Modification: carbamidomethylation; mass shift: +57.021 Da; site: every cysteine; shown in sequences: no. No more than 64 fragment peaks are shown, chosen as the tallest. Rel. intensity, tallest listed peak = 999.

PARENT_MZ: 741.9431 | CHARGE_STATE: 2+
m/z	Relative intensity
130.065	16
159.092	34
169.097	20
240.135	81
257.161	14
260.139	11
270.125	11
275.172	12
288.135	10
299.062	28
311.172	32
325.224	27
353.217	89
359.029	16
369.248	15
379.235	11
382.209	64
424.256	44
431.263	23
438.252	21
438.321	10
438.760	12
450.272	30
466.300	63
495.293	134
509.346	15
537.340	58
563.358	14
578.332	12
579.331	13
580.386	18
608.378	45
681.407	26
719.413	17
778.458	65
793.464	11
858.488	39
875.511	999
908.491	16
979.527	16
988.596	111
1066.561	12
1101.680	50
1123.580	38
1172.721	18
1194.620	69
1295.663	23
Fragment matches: 681.407 [y7] | 778.458 [y8 +P] | 875.511 [y9 +P] | 988.596 [y10 +L] | 1101.680 [y11 +L] | 1172.721 [y12 +A] | 240.135 [b3 +AAP] | 311.172 [b4 +A] | 382.209 [b5 +A] | 495.293 [b6 +L] | 608.378 [b7 +L] | 858.488 [y9-17] | 580.386 [a7] | 169.097 [AP internal] | 353.217 [PAAL internal] | 369.248 [AALL internal] | 450.272 [PPAAL internal] | 466.300 [PAALL internal] | 563.358 [PAALLP internal]
Peptide call: AAPAALLPPPPAALGR [90%]
Modified residues: none
Elemental formula: C69H115N19O17
Theoretical neutral mass: 1481.8718 Da
Precursor mass error: -0.1 ppm
Backbone bonds with an ion: 7 of 15
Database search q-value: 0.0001
Source protein: Protein lap4 isoform X1 (LOC113496801, A0A7E5VUW9)
Position in protein: 1152-1167
Organism: Trichoplusia ni
Neutral mass: 1481.872 Da
Order taken from the database: A1-P3, P10-R16

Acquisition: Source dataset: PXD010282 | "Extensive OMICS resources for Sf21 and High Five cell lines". The study covers Spodoptera frugiperda and Trichoplusia ni. Sample details: strain: High Five; material: cells; extract: tryptic peptides, high pH reversed-phase prefractionated; method: MaxQuant Andromeda peak list, HCD FTMS. Protease: trypsin. These are deconvoluted peaks, so an ion of higher charge, the precursor included, can appear at its 1+ m/z.